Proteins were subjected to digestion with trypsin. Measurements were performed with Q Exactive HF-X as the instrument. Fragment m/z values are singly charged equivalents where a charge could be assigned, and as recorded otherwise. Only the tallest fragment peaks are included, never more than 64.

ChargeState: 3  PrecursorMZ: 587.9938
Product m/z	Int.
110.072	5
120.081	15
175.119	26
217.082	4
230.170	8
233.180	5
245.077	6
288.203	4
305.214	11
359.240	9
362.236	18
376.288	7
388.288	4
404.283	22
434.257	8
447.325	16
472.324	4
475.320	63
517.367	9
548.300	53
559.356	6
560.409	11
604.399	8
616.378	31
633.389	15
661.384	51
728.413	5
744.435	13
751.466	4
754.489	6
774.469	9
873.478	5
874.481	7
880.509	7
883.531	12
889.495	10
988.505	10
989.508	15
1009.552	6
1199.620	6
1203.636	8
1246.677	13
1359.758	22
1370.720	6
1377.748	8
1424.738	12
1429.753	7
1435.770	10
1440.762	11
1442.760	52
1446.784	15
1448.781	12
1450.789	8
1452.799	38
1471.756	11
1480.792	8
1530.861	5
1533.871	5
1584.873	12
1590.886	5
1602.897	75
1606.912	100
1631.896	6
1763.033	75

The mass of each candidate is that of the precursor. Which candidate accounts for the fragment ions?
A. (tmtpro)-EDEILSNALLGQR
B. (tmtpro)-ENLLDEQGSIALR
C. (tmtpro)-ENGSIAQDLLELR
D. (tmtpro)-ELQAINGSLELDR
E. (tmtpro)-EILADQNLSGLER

B fits best.

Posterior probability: 99%
Assigned peaks: 175.119 -> y1 +R, 288.203 -> y2 +L, 359.240 -> y3 +A, 472.324 -> y4 +I, 559.356 -> y5 +S, 616.378 -> y6 +G, 744.435 -> y7 +Q, 873.478 -> y8 +E, 988.505 -> y9 +D, 434.257 -> b1 +(tmtpro)-E, 548.300 -> b2 +N, 661.384 -> b3 +L, 774.469 -> b4 +L, 889.495 -> b5 +D, 633.389 -> a3, 305.214 -> intact tag